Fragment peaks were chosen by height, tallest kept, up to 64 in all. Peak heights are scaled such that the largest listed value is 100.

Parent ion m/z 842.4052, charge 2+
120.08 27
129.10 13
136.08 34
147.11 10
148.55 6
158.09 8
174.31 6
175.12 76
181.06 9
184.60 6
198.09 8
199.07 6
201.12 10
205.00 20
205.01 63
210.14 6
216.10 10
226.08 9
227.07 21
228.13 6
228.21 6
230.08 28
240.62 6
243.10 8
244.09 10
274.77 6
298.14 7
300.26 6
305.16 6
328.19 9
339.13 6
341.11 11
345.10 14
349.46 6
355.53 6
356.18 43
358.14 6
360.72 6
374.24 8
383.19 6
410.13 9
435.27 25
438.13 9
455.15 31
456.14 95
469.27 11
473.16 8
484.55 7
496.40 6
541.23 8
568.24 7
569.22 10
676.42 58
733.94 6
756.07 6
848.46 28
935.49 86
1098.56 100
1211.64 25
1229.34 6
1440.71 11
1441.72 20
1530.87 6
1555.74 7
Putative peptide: QDGGEVYSGDQIFLR - 0.99
Elemental formula: C73H110N20O26; Bond coverage: 9 of 14; Stretches of unproven order: E5-V6, G9-D10, Q11-I12, F13-L14
What each peak is:
120.08 27 imm F
129.10 13 none
136.08 34 imm Y
147.11 10 none
148.55 6 none
158.09 8 y1-NH3
174.31 6 none
175.12 76 y1
181.06 9 none
184.60 6 none
198.09 8 none
199.07 6 none
201.12 10 none
205.00 20 none
205.01 63 none
210.14 6 none
216.10 10 a2
226.08 9 b2-H2O
227.07 21 b2-NH3
228.13 6 none
228.21 6 none
230.08 28 DGG internal
240.62 6 none
243.10 8 none
244.09 10 b2
274.77 6 none
298.14 7 none
300.26 6 none
305.16 6 none
328.19 9 none
339.13 6 none
341.11 11 b4-NH3
345.10 14 none
349.46 6 none
355.53 6 none
356.18 43 none
358.14 6 b4
360.72 6 none
374.24 8 none
383.19 6 none
410.13 9 none
435.27 25 y3
438.13 9 none
455.15 31 none
456.14 95 none
469.27 11 none
473.16 8 none
484.55 7 none
496.40 6 none
541.23 8 none
568.24 7 b6-H2O
569.22 10 b6-NH3
676.42 58 y5
733.94 6 none
756.07 6 none
848.46 28 y7
935.49 86 y8
1098.56 100 y9
1211.64 25 none
1229.34 6 none
1440.71 11 y13
1441.72 20 none
1530.87 6 none
1555.74 7 y14

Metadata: Protein cleavage by trypsin. What were the spectra measured on? Q Exactive.